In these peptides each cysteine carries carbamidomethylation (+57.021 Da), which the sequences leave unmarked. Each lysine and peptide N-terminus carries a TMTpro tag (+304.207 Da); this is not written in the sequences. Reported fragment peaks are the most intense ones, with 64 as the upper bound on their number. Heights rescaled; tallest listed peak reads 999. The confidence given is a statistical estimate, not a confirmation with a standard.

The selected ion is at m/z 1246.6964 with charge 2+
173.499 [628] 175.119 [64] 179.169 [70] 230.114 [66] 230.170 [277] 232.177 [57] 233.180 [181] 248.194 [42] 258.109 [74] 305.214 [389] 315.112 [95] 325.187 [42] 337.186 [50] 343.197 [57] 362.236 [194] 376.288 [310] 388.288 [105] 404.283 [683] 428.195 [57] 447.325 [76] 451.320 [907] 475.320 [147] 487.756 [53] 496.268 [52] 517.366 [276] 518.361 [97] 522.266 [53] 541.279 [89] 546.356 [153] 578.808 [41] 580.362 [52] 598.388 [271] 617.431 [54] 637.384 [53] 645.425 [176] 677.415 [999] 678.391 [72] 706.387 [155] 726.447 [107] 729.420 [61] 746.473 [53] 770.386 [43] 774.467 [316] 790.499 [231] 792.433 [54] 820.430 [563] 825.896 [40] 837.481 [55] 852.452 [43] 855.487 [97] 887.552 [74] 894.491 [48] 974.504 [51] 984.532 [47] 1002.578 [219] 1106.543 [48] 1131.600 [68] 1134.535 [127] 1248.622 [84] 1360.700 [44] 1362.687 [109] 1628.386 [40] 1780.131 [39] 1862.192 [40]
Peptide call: GLACNPGCIITQILPEK (99%)
Mods: only the fixed ones
Precursor mass error: -0.2 ppm
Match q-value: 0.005
Neutral mass: 2491.378 Da
Residues the ladder does not order: P6-G7, T11-I13
Ions assigned: cleaved tag (305.214) | PGC internal (315.112) | ITQ-H2O internal (325.187) | ITQ internal (343.197) | b1 (362.236) | PGCI internal (428.195) | a2 (447.325) | y1 (451.320) | b2 (475.320) | a3 (518.361) | PGCII internal (541.279) | b3 (546.356) | y2 (580.362) | y3 (677.415) | a4 (678.391) | b4 (706.387) | y4 (790.499) | a5 (792.433) | b5 (820.430) | b7 (974.504) | a8 (1106.543) | b8 (1134.535) | b10 (1360.700)

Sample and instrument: Derived from Rattus norvegicus. Sample details: material: whole brain. Protease: trypsin. Tandem mass spectra were obtained on Orbitrap Fusion by means of HCD fragmentation.